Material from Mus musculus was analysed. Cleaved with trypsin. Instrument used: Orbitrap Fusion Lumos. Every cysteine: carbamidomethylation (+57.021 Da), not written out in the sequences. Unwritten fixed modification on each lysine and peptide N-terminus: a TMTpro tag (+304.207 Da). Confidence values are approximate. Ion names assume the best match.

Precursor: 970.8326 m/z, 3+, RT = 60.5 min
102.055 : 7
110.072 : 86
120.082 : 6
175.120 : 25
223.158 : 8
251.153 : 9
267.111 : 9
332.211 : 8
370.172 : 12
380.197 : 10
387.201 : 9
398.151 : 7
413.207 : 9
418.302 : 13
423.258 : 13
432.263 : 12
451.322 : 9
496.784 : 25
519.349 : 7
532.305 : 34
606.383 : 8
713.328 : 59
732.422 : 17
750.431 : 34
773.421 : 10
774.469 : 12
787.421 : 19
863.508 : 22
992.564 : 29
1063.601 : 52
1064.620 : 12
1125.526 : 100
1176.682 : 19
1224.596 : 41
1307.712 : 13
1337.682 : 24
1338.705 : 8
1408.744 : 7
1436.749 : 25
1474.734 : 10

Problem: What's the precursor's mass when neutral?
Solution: 2909.476 Da, i.e. (m/z − 1.00728) × 3.

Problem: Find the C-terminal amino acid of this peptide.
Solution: Arginine (R)

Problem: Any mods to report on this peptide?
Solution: No, there is none to report.

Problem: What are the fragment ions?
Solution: 102.06 [imm(E)], 110.07 [imm(H)], 175.12 [y1+], 223.16 [int(HL-CO)], 251.15 [int(HL)], 267.11 [int(EH)], 370.17 [y3-NH3+], 380.20 [int(EHL)], 387.20 [y3+], 398.15 [int(MEH)], 413.21 [int(PTVD)], 418.30 [b1+], 519.35 [b2+], 606.38 [b3+], 713.33 [y5+], 732.42 [b5-H2O+], 750.43 [b5+], 787.42 [b12++], 863.51 [b6+], 992.56 [b7+], 1063.60 [b8+], 1125.53 [y9+], 1176.68 [b9+], 1224.60 [y10+], 1307.71 [b10+], 1337.68 [y11+], 1436.75 [b11+], 1474.73 [y12+]

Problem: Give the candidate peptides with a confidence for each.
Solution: {"LTSGSLEALMEHLVPTVDYYPDR": "90%"}

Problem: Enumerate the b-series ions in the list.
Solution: b1, b2, b3, b5, b6, b7, b8, b9, b10, b11 and b12.

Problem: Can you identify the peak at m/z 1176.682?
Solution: Peak at m/z 1176.682, assigned b9+: the first 9 residues (LTSGSLEAL), charge 1+.